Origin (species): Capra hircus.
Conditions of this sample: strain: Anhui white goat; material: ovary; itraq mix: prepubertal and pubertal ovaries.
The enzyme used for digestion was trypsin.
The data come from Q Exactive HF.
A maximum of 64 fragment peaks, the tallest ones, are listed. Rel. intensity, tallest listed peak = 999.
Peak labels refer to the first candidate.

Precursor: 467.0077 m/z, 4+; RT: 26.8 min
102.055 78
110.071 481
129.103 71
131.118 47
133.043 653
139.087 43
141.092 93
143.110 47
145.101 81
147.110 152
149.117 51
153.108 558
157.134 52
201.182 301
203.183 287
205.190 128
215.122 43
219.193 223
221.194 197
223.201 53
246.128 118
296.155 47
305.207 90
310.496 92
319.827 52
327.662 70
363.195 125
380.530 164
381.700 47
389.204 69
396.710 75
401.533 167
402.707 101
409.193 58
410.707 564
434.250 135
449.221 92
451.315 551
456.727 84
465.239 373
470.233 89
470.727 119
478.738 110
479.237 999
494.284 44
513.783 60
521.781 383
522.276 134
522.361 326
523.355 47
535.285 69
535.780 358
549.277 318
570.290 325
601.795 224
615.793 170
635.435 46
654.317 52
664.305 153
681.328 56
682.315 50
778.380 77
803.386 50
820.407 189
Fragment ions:
imm(E) 102.06
imm(H) 110.07
imm(C(cam)) 133.04
b5 3+ 319.83
int. DRH 409.19
b4 2+ 410.71
b1 434.25
y1 451.32
b5-H2O 2+ 470.23
b5-NH3 2+ 470.73
b5 2+ 479.24
int. DRHL 522.28
y2 522.36
b6 2+ 535.78
b2 549.28
b7 2+ 615.79
y3 635.44
b3 664.31
b4-NH3 803.39
b4 820.41
Best match: (+304.21)-EDDRHLC(+57.02)LAK(+304.21) (secure)
Modified residues: an iTRAQ 8-plex tag on the N-terminus, carbamidomethylation on C7 and an iTRAQ 8-plex tag on K10; Precursor mass error: -3.7 ppm; Backbone bonds with an ion: 9 of 9; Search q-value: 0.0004; Measured neutral mass: 1864.002 Da